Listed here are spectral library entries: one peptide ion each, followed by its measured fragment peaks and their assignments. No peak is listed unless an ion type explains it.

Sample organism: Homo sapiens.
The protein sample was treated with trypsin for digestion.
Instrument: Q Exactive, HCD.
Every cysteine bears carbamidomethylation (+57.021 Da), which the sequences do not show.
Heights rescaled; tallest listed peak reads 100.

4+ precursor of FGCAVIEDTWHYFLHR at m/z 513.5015
159.093 56% <W immonium>
175.120 69% <y1>
205.102 19% <b2>
243.134 17% <IE internal>
289.099 30% <GCA internal>
312.182 25% <y2>
365.131 43% <b3>
388.168 19% <GCAV internal>
425.260 18% <y3>
436.171 52% <b4>
436.733 40% <y6 2+>
529.775 25% <y7 2+>
535.238 31% <b5>
572.339 41% <y4>
580.301 19% <y8 2+>
637.811 49% <y9 2+>
693.320 55% <y10-H2O 2+>
702.331 55% <y10 2+>
702.833 65% <y10 2+ 13C>
735.400 100% <y5>
758.870 27% <y11 2+>
872.456 74% <y6>
Match confidence: firm, 99%